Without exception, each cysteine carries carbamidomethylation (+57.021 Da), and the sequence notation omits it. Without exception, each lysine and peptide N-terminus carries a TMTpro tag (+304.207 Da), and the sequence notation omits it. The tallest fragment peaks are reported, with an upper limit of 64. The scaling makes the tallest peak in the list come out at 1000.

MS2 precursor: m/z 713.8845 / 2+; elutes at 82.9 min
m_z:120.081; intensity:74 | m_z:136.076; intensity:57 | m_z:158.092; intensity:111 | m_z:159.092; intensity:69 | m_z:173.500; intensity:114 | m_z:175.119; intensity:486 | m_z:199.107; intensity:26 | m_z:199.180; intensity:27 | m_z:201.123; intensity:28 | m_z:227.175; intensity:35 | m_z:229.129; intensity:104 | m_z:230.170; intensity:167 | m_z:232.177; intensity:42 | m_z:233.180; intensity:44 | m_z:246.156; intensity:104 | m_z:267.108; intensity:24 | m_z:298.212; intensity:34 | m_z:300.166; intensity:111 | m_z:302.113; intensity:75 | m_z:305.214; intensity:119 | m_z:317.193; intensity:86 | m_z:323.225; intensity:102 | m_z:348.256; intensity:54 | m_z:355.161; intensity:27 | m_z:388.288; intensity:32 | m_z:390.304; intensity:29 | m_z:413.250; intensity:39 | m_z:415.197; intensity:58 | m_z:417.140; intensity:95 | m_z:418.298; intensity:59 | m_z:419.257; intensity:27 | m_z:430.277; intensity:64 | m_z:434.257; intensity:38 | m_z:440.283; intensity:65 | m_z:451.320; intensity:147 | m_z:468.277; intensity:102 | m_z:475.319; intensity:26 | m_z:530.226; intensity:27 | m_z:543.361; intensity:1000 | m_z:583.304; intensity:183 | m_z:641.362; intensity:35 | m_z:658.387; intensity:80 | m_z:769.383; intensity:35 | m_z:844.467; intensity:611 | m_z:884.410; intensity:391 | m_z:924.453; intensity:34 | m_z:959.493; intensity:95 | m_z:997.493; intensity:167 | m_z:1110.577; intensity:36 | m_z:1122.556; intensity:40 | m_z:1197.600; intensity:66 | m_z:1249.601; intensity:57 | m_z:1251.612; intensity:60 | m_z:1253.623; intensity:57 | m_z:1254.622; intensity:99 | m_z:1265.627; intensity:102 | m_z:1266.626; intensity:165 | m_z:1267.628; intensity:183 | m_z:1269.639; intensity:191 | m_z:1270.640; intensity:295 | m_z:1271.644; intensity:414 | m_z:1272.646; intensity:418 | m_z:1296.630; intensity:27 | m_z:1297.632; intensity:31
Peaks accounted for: 175.119 (y1) | 246.156 (y2) | 317.193 (y3) | 430.277 (y4) | 543.361 (y5) | 658.387 (y6) | 844.467 (y7) | 959.493 (y8) | 468.277 (b1) | 583.304 (b2) | 769.383 (b3) | 884.410 (b4) | 997.493 (b5) | 1110.577 (b6) | 158.092 (y1-NH3) | 229.129 (y2-NH3) | 300.166 (y3-NH3) | 413.250 (y4-NH3) | 641.362 (y6-NH3) | 440.283 (a1) | 199.180 (LL-CO internal) | 227.175 (LL internal) | 298.212 (LLA internal) | 302.113 (DW internal) | 415.197 (WDL internal) | 417.140 (DWD internal) | 530.226 (DWDL internal) | 136.076 (Y immonium) | 159.092 (W immonium) | 305.214 (cleaved tag)
Proposed peptide: YDWDLLAAR [99%]
Modifications: only the fixed ones; Molecular formula: C60[13C]7H100N14[15N]2O18; Matched intensity: 58%; Cleavages seen: 8 of 8; Protein match: 116 kDa U5 small nuclear ribonucleoprotein component (Eftud2, F1LM66); Measured neutral mass: 1425.754 Da

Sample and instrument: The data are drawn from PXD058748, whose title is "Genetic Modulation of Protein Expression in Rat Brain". The sample analysed here came from Rattus norvegicus. Experimental condition: material: whole brain. Cleaved with trypsin. MS2 spectra: HCD, acquired on Orbitrap Fusion.